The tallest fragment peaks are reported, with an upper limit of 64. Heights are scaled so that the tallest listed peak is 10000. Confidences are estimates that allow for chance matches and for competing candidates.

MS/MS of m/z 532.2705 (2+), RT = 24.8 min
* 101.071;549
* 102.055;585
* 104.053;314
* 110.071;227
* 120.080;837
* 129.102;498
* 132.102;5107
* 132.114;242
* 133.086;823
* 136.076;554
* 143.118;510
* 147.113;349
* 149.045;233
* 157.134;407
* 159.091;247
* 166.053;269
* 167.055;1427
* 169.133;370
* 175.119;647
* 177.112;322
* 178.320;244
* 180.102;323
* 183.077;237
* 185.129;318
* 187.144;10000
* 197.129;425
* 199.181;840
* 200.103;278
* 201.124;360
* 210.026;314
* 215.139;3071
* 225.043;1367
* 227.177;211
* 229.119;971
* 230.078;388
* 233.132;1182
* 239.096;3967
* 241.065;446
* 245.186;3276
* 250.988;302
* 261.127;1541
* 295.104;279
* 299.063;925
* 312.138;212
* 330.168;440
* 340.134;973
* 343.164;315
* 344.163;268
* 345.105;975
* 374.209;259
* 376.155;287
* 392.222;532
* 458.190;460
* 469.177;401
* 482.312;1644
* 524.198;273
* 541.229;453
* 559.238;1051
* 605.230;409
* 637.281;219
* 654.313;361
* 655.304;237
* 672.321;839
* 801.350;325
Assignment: TLDNDIM[Oxidation]LI [0.98]
Theoretical neutral mass: 1062.5267 Da
Explained intensity: 58%
Neutral mass: 1062.526 Da
Peaks accounted for: M immonium 104.05 | y1 132.10 | a2 187.14 | b2-18 197.13 | internal LD-28 201.12 | b2 215.14 | y2-18 227.18 | internal LD 229.12 | internal DN 230.08 | internal IM[Oxidation]-28 233.13 | y2 245.19 | internal IM[Oxidation] 261.13 | b3 330.17 | internal LDN 343.16 | internal DND 345.11 | y3-18 374.21 | internal DIM[Oxidation] 376.16 | y3 392.22 | internal LDND 458.19 | b5-18 541.23 | b5 559.24 | b6-18 654.31 | b6 672.32 | b7-18 801.35

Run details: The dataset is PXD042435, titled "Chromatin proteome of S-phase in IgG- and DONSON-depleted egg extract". Sample source (organism): Xenopus laevis. Sample conditions: material: egg extract replicating chromatin; fraction: band 03. For digestion, trypsin was used. Data were collected on Orbitrap Fusion Lumos.